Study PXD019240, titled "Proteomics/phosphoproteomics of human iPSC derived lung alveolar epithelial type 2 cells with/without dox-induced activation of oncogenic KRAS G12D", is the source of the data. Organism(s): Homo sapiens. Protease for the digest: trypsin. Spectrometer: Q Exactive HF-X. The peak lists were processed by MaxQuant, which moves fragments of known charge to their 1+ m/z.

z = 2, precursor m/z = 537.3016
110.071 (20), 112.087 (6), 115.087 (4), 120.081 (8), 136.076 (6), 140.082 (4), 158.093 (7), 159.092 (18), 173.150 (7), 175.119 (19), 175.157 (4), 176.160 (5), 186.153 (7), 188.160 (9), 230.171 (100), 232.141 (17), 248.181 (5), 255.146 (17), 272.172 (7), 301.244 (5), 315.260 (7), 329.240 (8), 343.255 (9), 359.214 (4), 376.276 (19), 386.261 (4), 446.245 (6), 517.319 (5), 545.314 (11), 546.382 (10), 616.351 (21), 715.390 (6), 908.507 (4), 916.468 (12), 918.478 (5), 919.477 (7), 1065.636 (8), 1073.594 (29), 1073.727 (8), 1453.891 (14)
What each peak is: 175.12 is y1 +R, 272.17 is y2 +P, 715.39 is y6, 359.21 is b1 +[TMT6plex]-E, 446.25 is b2 +S, 545.31 is b3 +V, 616.35 is b4 +A, 158.09 is y1-NH3, 255.15 is y2-NH3, 517.32 is a3, 1073.59 is p, 112.09 is Imm-R-NH3, 159.09 is Imm-W, 230.17 is tag ion
ID: [TMT6plex]-ESVAWPR (confidence 0.99)
Molecular formula: C46[13C]4H77N12[15N]O13; Explained intensity: 54%; Backbone bonds with an ion: 6 of 6; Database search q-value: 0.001; Protein's organism: Homo sapiens; Order not fixed by the main ion series: none